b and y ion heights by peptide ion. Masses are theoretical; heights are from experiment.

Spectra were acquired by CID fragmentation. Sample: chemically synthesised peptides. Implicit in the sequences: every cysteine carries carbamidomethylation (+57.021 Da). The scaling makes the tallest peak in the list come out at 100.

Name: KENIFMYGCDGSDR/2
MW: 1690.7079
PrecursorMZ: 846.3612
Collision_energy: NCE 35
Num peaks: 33
258.145 3 b2
290.146 1 y2
372.188 4 b3
377.178 2 y3
383.643 1 y7++
434.199 36 y4
463.726 1 b7++
465.175 1 y8++
485.272 8 b4
492.236 1 b8++
549.226 5 y5
572.252 1 b9++
604.229 6 y10++
632.340 15 b5
701.792 1 b12++
709.257 9 y6
759.305 1 b13++
763.381 24 b6
766.278 58 y7
782.314 18 y13++
926.444 24 b7
929.342 74 y8
983.466 4 b8
1060.382 65 y9
1143.496 3 b9
1207.451 100 y10
1258.523 34 b10
1315.545 1 b11
1320.535 12 y11
1402.577 1 b12
1434.578 24 y12
1517.604 14 b13
1563.620 14 y13

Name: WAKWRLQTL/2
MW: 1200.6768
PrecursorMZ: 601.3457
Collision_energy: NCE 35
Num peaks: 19
233.150 8 y2
258.124 8 b2
361.208 1 y3
386.219 4 b3
421.245 1 b6++
472.787 79 y7++
474.292 3 y4
485.275 19 b7++
508.306 16 y8++
535.798 100 b8++
572.298 16 b4
630.393 18 y5
728.399 8 b5
816.473 50 y6
841.483 7 b6
944.568 18 y7
969.542 7 b7
1015.605 4 y8
1070.589 3 b8

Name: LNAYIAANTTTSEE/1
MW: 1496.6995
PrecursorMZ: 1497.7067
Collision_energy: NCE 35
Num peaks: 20
462.235 2 b4
465.183 3 y4
566.230 6 y5
575.319 9 b5
646.356 10 b6
667.278 2 y6
717.393 18 b7
781.321 21 y7
831.436 37 b8
852.358 46 y8
923.395 65 y9
932.484 57 b9
1033.531 31 b10
1036.479 38 y10
1134.579 41 b11
1199.543 31 y11
1221.611 51 b12
1270.580 27 y12
1350.654 100 b13
1384.623 4 y13

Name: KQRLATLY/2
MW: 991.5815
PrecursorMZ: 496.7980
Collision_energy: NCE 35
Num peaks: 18
182.081 14 y1
257.161 1 b2
263.677 1 b4++
295.165 7 y2
299.195 2 b5++
349.719 7 b6++
396.213 4 y3
406.261 100 b7++
413.262 5 b3
432.751 1 y7++
467.250 1 y4
526.346 4 b4
580.334 3 y5
597.383 12 b5
698.431 4 b6
736.435 5 y6
811.515 18 b7
864.494 18 y7

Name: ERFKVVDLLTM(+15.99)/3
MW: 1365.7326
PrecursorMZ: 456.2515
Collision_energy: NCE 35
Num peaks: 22
166.053 37 y1
267.101 39 y2
281.161 1 b4++
286.151 2 b2
330.695 2 b5++
380.185 7 y3
380.229 7 b6++
433.219 2 b3
437.743 12 b7++
493.269 1 y4
494.285 10 b8++
541.302 1 y9++
550.827 100 b9++
561.314 5 b4
601.351 100 b10++
608.296 1 y5
660.383 2 b5
707.364 1 y6
759.451 2 b6
806.433 1 y7
874.478 1 b7
987.562 1 b8

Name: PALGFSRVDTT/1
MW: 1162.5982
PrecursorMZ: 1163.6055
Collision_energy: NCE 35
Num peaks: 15
336.140 1 y3
339.203 1 b4
435.209 1 y4
486.271 1 b5
573.303 1 b6
591.310 1 y5
678.342 1 y6
729.404 8 b7
825.410 1 y7
828.473 3 b8
882.432 2 y8
943.500 100 b9
995.516 2 y9
1044.547 9 b10
1066.553 2 y10

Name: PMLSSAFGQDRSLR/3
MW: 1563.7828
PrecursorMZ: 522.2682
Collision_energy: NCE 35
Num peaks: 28
175.119 1 y1
229.101 14 b2
266.172 3 y4++
288.203 1 y2
323.685 1 y5++
342.185 5 b3
375.235 1 y3
387.714 1 y6++
416.225 2 y7++
429.217 2 b4
489.759 6 y8++
516.249 10 b5
531.336 2 y4
568.794 16 y10++
587.286 1 b6
595.785 1 b11++
612.310 56 y11++
639.301 1 b12++
646.363 1 y5
668.852 100 y12++
734.354 52 b7
734.372 52 y13++
791.376 1 b8
831.443 1 y7
919.434 1 b9
978.512 1 y8
1034.461 1 b10
1049.549 1 y9

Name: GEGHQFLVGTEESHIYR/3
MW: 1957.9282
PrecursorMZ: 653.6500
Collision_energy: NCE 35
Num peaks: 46
187.071 1 b2
191.079 1 b4++
226.137 1 y3++
244.093 1 b3
255.109 1 b5++
294.666 15 y4++
338.182 65 y2
381.152 28 b4
385.185 6 b7++
402.704 9 y6++
434.719 8 b8++
451.266 53 y3
463.230 12 b9++
467.225 23 y7++
509.210 41 b5
513.754 5 b10++
517.749 33 y8++
546.259 100 y9++
578.275 13 b11++
588.325 49 y4
595.794 57 y10++
656.279 3 b6
675.357 75 y5
686.312 4 b13++
725.870 85 y12++
754.842 41 b14++
769.363 57 b7
789.899 73 y13++
804.400 81 y6
811.384 51 b15++
858.429 11 y14++
868.431 86 b8
886.939 45 y15++
892.916 33 b16++
925.453 22 b9
933.442 52 y7
951.461 1 y16++
1026.500 10 b10
1034.490 14 y8
1091.512 66 y9
1155.543 9 b11
1190.580 14 y10
1284.585 10 b12
1303.664 2 y11
1371.618 3 b13
1450.733 1 y12